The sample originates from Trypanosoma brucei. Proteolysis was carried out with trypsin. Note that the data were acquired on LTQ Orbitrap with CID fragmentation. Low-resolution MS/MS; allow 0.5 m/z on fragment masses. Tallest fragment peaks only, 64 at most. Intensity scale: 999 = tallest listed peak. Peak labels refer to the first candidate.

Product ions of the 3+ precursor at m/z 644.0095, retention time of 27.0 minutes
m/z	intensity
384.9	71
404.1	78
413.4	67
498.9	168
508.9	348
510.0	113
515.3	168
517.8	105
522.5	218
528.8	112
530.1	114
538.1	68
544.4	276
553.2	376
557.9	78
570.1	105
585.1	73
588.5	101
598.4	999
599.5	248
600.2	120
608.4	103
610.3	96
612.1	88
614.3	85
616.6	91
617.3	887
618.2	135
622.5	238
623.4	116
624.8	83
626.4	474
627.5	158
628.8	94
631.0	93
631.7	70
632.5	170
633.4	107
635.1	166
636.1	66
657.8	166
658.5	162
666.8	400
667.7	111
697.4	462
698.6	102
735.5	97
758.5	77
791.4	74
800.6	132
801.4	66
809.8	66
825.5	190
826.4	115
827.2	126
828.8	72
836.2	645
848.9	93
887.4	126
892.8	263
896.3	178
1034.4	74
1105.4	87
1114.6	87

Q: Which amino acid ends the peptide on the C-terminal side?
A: Lysine (K)

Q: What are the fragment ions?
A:
- 598.4: y6
- 697.4: y7
- 825.5: y8
- 413.4: y8(2+)
- 896.3: y9
- 522.5: y10(2+)
- 758.5: b7
- 1034.4: b9
- 517.8: b9(2+)
- 1105.4: b10
- 553.2: b10(2+)
- 617.3: b11(2+)
- 666.8: b12(2+)
- 800.6: b15(2+)
- 836.2: b16(2+)
- 508.9: b9-H2O(2+)
- 608.4: b11-H2O(2+)
- 791.4: b15-H2O(2+)
- 887.4: b8 or y17(2+)
- 599.5: y6 M+1
- 826.4: y8 M+1

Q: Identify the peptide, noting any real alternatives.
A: RSQLDASEM(+15.99)AQVPVAALK (99%)

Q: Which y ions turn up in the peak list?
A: y6, y7, y8, y9 and y10.

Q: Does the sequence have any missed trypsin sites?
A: It contains 1, located after R1.

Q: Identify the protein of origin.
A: 69 kDa paraflagellar rod protein (PFRA, P22225), residues 166 to 183; it is shared, with other genes numbering 1.